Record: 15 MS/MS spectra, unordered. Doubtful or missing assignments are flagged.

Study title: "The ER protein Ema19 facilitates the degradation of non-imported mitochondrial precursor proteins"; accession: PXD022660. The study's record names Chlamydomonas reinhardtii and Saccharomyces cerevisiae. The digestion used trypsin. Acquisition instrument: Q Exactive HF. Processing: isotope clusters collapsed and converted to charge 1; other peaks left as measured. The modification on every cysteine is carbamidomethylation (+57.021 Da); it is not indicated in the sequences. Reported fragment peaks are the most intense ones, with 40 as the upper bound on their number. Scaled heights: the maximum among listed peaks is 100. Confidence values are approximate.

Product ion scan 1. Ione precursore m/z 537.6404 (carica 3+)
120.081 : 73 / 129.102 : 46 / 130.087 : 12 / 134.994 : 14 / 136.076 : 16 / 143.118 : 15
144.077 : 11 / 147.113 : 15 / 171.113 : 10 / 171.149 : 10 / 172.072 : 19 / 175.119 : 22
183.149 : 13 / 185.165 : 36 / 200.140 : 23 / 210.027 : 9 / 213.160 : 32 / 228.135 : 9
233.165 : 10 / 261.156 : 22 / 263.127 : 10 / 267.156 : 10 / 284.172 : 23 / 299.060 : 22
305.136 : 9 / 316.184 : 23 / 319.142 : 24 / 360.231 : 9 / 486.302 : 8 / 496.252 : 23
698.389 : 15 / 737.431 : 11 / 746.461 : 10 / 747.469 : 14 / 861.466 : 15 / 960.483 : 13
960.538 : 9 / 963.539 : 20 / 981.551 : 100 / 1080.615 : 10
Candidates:
1. NGFIVVPFKLPDHK (firm)
Observed mass: 1609.899 Da; Order taken from the database: N1-G2, I4-V5, P7-F8, K9-L10, P11-D12
Peak annotations:
120.081 imm. F
129.102 y_1-18
130.087 y_1-17
144.077 a_2
147.113 y_1
172.072 b_2
185.165 internal IV-28
213.160 internal IV
284.172 y_2
319.142 b_3
360.231 internal FIV
496.252 y_4
698.389 internal PFKLPD
737.431 y_6
963.539 y_8-18
981.551 y_8
1080.615 y_9

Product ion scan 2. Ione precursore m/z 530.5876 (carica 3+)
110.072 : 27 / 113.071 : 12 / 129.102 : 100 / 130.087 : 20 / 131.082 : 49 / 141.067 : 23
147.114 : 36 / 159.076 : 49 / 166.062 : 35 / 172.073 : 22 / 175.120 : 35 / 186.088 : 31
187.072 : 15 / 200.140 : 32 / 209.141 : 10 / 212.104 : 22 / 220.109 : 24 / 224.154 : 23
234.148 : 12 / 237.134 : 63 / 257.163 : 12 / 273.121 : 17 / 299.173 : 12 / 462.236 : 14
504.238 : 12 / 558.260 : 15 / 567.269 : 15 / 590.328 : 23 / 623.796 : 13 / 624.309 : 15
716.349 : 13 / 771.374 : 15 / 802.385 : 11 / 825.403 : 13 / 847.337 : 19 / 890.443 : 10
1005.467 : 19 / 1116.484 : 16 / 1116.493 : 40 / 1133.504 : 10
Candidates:
1. ASANIQDANDKNNSK (firm)
Observed mass: 1588.741 Da; Order taken from the database: A1-S2, A3-N4, N9-D10
Peak annotations:
129.102 y_1-18
130.087 y_1-17
131.082 a_2
141.067 b_2-18
147.114 y_1
159.076 b_2
186.088 internal AN
187.072 internal DA
212.104 b_3-18
234.148 y_2
273.121 internal SAN
299.173 internal ANI
462.236 y_4
558.260 y_10-18^2
567.269 y_10^2
590.328 y_5
623.796 y_11^2
716.349 y_13^2
771.374 b_8
802.385 y_7-17
890.443 y_8
1005.467 y_9
1116.493 y_10-17
1133.504 y_10

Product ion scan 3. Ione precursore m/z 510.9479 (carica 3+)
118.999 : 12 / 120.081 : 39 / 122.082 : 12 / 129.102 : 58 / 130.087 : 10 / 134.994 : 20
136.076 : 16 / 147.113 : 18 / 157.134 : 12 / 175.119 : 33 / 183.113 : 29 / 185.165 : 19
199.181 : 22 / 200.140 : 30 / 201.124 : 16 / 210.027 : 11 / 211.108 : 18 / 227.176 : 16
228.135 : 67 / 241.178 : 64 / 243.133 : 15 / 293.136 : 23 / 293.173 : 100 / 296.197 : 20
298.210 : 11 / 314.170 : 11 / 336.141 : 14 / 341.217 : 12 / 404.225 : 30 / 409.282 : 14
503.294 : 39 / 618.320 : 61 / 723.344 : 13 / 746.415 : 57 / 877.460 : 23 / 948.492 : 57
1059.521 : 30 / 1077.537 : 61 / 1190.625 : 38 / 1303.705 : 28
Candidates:
1. LNLLEAMKDVASAR (firm)
Observed mass: 1529.822 Da; Order taken from the database: L1-N2, A11-A13
Peak annotations:
175.119 y_1
199.181 internal LL-28
200.140 a_2
211.108 b_2-17
227.176 internal LL
228.135 b_2
243.133 internal LE
314.170 internal LEA
341.217 b_3
404.225 y_4
503.294 y_5
618.320 y_6
746.415 y_7
877.460 y_8
948.492 y_9
1059.521 y_10-18
1077.537 y_10
1190.625 y_11
1303.705 y_12

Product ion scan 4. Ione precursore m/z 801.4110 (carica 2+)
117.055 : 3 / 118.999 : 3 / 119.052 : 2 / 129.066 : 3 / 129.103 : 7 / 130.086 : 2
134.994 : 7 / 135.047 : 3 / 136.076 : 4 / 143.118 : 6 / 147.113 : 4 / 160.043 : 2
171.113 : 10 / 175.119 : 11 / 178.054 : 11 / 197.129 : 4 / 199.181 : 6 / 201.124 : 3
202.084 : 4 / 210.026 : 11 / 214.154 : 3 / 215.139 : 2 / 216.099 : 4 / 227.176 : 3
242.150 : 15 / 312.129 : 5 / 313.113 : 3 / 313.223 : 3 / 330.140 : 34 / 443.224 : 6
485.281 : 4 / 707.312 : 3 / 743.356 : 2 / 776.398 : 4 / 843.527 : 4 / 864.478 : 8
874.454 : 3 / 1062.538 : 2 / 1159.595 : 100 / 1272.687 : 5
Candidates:
1. NSQLPSTSEQILER (good)
Observed mass: 1600.807 Da; Order taken from the database: N1-S2, S6-T7, S8-E13
Peak annotations:
175.119 y_1
199.181 internal IL-28
202.084 b_2
214.154 internal QL-28
216.099 internal SQ
227.176 internal IL
242.150 internal QL
312.129 b_3-18
313.113 b_3-17
330.140 b_3
443.224 b_4
874.454 y_7
1062.538 y_9
1159.595 y_10
1272.687 y_11

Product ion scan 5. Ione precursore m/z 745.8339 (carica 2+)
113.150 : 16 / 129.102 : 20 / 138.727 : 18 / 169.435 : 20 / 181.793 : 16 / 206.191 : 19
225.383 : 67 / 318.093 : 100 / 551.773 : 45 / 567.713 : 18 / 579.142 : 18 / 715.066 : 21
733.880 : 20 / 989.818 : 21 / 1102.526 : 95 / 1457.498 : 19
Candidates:
1. SDDAPEEQNTEKK (tentative)
Observed mass: 1489.653 Da
Peak annotations:
129.102 y_1-18
318.093 b_3
551.773 y_9^2
1102.526 y_9

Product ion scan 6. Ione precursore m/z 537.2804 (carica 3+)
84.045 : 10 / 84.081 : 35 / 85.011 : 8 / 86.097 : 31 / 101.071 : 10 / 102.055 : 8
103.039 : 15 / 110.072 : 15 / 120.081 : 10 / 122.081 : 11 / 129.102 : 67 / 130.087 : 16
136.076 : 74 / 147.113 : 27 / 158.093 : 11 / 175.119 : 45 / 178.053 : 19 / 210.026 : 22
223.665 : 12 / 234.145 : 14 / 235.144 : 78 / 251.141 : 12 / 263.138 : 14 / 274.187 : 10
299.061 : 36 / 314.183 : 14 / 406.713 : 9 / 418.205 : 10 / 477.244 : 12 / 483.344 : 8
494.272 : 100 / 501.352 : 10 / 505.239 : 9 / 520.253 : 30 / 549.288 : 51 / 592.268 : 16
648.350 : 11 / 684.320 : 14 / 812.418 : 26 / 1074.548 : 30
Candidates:
1. QGVALDDLVYIM[+15.9949]TR (tentative)
2. KGKPDNHNSRGGSVR selected as M+1 (speculative)
Observed mass: 1608.819 Da
Peak annotations (best match):
84.045 imm. Q-17
86.097 imm. L/I
101.071 a_1
136.076 imm. Y
158.093 a_2
175.119 y_1
812.418 b_8
1074.548 b_10

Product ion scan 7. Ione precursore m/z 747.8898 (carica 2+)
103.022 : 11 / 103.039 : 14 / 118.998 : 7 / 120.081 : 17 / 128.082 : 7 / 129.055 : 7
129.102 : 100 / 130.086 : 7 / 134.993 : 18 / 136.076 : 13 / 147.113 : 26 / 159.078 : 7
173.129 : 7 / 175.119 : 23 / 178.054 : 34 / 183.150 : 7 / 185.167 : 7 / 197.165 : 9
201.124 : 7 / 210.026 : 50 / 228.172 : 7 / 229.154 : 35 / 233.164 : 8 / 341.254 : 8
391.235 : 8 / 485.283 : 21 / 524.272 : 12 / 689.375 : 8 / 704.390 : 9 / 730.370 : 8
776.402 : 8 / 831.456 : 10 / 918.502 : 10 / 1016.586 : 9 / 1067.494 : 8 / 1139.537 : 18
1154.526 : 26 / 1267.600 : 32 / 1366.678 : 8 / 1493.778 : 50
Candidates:
1. KVISGDEEIFTEK (firm)
Observed mass: 1493.765 Da; Order taken from the database: G5-I9, F10-E12
Peak annotations:
120.081 imm. F
129.102 y_1-18
130.086 y_1-17
147.113 y_1
228.172 b_2
341.254 b_3
524.272 y_4
1067.494 y_9
1154.526 y_10
1267.600 y_11
1366.678 y_12

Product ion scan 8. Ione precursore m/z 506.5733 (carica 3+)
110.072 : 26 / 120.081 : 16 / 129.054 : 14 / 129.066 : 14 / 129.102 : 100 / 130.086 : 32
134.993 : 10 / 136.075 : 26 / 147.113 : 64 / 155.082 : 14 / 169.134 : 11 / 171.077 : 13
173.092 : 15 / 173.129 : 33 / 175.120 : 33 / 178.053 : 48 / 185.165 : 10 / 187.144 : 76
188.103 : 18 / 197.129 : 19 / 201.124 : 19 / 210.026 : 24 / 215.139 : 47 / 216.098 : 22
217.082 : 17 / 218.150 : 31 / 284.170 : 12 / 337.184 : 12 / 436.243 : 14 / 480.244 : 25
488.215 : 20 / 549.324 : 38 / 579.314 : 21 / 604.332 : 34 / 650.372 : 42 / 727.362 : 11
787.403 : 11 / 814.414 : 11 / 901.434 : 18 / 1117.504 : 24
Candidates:
1. EASLTDSSNESLHK (good)
Observed mass: 1516.698 Da; Order taken from the database: E1-L4, T5-D6, N9-L12
Peak annotations:
110.072 imm. H
129.102 y_1-18
130.086 y_1-17
147.113 y_1
173.092 a_2
284.170 y_2
727.362 y_6
814.414 y_7
901.434 y_8
1117.504 y_10

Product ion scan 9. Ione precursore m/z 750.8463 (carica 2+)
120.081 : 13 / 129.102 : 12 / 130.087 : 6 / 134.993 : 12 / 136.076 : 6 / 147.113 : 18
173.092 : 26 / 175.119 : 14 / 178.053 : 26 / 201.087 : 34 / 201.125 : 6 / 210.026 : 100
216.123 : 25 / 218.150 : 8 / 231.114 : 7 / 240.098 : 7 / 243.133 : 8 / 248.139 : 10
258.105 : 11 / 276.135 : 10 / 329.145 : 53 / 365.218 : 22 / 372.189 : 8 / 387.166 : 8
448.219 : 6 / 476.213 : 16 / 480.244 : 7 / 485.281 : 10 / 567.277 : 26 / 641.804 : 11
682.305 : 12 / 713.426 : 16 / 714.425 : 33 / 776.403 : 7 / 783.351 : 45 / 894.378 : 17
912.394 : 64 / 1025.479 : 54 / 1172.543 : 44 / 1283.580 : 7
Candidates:
1. AEQFLETDSDFAK (firm)
Observed mass: 1499.678 Da; Order taken from the database: A1-E2
Peak annotations:
120.081 imm. F
129.102 y_1-18
130.087 y_1-17
147.113 y_1
173.092 a_2
201.087 b_2
201.125 y_2-17
218.150 y_2
243.133 internal LE
248.139 internal QF-28
276.135 internal QF
329.145 b_3
365.218 y_3
448.219 a_4
476.213 b_4
480.244 y_4
567.277 y_5
641.804 y_11-18^2
682.305 y_6
783.351 y_7
894.378 y_8-18
912.394 y_8
1025.479 y_9
1172.543 y_10
1283.580 y_11-17

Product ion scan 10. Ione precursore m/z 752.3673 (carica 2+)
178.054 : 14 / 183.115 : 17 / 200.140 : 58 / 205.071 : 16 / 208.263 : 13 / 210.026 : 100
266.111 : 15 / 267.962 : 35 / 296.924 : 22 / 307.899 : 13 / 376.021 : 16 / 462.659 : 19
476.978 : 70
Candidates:
1. KAFPVSSHVCDEK (tentative)
Observed mass: 1502.720 Da
Peak annotations:
183.115 b_2-17
200.140 b_2

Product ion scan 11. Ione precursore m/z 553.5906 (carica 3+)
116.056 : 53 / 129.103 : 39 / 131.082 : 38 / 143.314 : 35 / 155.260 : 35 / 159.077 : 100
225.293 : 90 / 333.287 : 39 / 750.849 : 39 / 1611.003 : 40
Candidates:
1. SASTSTSTSTSTNRDR (tentative)
Observed mass: 1657.750 Da
Peak annotations:
131.082 a_2
159.077 b_2
750.849 y_14^2

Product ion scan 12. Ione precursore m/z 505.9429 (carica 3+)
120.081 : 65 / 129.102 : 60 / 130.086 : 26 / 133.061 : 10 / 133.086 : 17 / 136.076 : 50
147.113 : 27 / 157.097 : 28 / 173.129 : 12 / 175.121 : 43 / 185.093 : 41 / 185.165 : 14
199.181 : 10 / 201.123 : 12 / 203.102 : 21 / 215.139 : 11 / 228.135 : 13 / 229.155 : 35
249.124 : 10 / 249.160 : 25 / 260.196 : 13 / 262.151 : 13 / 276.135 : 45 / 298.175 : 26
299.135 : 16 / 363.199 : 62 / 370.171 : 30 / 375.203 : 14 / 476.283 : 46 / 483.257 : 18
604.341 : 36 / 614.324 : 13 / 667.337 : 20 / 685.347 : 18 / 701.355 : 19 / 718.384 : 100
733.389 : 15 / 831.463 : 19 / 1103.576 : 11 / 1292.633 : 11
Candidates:
1. TTLPSNALNQLTSR (firm)
Observed mass: 1514.807 Da; Order taken from the database: L3-P4, S5-A7
Peak annotations:
175.121 y_1
185.093 b_2-18
203.102 b_2
215.139 internal TL
228.135 internal LN
262.151 y_2
298.175 b_3-18
299.135 internal PSN
363.199 y_3
370.171 internal PSNA
476.283 y_4
483.257 internal PSNAL
604.341 y_5
667.337 b_7-18
685.347 b_7
701.355 y_6-17
718.384 y_6
831.463 y_7
1103.576 y_10

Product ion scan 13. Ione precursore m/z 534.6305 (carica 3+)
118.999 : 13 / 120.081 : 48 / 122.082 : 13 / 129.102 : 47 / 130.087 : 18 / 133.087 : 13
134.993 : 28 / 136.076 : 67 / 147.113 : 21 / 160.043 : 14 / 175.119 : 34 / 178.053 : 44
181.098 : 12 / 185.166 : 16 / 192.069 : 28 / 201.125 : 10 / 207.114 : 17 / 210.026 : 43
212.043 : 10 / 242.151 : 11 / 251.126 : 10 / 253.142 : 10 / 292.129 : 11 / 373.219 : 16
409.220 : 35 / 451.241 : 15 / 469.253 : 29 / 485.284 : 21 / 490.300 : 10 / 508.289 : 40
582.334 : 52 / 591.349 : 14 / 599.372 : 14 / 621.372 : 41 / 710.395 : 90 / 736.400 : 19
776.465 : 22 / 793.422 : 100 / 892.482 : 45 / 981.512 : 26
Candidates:
1. NRPTLQVGDLVYAR (firm)
Observed mass: 1600.870 Da; Order taken from the database: N1-T4, Y12-A13
Peak annotations:
136.076 imm. Y
175.119 y_1
242.151 internal LQ
253.142 b_2-18
409.220 y_3
451.241 b_4-18
469.253 b_4
508.289 y_4
582.334 b_5
621.372 y_5
710.395 b_6
736.400 y_6
793.422 y_7
892.482 y_8
981.512 b_9

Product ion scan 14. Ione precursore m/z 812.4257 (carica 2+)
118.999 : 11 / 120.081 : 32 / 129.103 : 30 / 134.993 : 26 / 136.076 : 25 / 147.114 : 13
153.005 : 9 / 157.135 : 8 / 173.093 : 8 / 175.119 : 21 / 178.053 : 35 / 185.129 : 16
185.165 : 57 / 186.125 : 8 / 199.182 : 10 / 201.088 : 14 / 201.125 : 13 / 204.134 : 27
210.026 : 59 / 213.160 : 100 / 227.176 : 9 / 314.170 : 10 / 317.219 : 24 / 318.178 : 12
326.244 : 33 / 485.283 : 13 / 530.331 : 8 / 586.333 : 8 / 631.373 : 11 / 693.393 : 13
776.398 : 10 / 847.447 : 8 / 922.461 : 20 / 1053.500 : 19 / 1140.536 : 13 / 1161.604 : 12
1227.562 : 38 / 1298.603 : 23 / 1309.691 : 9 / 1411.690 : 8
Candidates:
1. VLLASSMNDYNVLGK (firm)
Observed mass: 1622.837 Da; Order taken from the database: V1-L2, N8-D9, N11-V12
Peak annotations:
129.103 y_1-18
136.076 imm. Y
147.114 y_1
157.135 internal LA-28
185.129 internal LA
185.165 a_2
186.125 y_2-18
199.182 internal LL-28
204.134 y_2
213.160 b_2
227.176 internal LL
317.219 y_3
326.244 b_3
530.331 y_5
693.393 y_6
922.461 y_8
1053.500 y_9
1140.536 y_10
1227.562 y_11
1298.603 y_12
1411.690 y_13

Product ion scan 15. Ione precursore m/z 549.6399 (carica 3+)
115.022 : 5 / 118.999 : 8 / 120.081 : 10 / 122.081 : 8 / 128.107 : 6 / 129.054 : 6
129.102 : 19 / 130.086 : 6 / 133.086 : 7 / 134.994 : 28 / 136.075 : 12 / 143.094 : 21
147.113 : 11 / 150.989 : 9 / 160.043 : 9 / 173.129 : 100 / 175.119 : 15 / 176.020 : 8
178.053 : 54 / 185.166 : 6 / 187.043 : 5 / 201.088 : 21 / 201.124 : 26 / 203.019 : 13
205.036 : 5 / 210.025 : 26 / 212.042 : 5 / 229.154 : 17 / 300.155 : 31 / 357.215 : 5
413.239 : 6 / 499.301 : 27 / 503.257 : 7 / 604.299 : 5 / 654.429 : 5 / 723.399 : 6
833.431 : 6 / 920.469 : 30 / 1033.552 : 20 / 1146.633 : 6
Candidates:
1. TVAEVILSTKDVNEK selected as M+1 (good)
Observed mass: 1645.898 Da (M+1 peak); Order taken from the database: T1-V2, A3-V5, T9-K10, D11-E14
Peak annotations:
129.102 y_1-18
130.086 y_1-17
147.113 y_1
173.129 a_2
201.124 b_2
300.155 internal VAE
413.239 internal AEVI
604.299 y_5
723.399 y_13^2
833.431 y_7
920.469 y_8
1033.552 y_9
1146.633 y_10